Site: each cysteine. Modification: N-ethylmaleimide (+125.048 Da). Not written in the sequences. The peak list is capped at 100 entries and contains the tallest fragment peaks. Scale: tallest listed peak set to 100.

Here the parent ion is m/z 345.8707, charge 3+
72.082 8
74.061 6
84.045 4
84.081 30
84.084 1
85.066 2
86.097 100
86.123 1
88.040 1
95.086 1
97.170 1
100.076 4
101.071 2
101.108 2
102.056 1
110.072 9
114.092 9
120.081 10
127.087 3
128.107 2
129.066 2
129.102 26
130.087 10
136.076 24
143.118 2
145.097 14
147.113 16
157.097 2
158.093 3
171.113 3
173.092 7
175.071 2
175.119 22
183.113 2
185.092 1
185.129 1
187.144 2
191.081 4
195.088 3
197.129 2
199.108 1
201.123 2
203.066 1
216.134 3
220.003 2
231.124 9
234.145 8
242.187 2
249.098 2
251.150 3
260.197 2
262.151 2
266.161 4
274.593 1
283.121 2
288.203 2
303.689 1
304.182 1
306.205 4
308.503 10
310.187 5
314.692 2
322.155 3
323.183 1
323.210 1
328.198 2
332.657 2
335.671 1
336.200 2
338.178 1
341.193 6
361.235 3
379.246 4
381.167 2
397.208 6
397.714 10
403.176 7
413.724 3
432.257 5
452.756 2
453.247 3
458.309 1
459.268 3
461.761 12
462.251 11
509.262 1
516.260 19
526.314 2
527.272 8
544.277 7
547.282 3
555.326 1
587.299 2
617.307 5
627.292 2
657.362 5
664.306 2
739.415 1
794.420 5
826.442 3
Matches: {"IKHLFYSK": 0.99}
Calculated mass: 1034.5913 Da; Explained intensity: 55%; Bond coverage: 7 of 7; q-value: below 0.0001; Source protein: Ubiquitin carboxyl-terminal hydrolase 7 (Usp7, Q9VYQ8); Species: Drosophila melanogaster; Precursor neutral mass: 1034.590 Da
Fragment annotation: 147.11 -> y1, 74.06 -> y1²⁺, 234.15 -> y2, 397.21 -> y3, 199.11 -> y3²⁺, 544.28 -> y4, 657.36 -> y5, 794.42 -> y6, 397.71 -> y6²⁺, 461.76 -> y7²⁺, 242.19 -> b2, 379.25 -> b3, 129.10 -> y1-H2O, 130.09 -> y1-NH3, 216.13 -> y2-H2O, 452.76 -> y7-H2O²⁺, 453.25 -> y7-NH3²⁺, 361.24 -> b3-H2O, 251.15 -> internal HL, 266.16 -> internal KH, 526.31 -> internal KHLF, 84.08 -> imm K-NH3, 86.10 -> imm L/I, 101.11 -> imm K, 110.07 -> imm H, 120.08 -> imm F, 136.08 -> imm Y

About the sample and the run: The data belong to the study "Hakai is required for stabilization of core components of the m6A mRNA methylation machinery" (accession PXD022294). The sample was prepared from Drosophila melanogaster. Sample details: strain: S2R+; material: cells; genotype: control knockdown (lacZ dsRNA). The enzyme used for digestion was trypsin. Which instrument and fragmentation? Q Exactive Plus and HCD.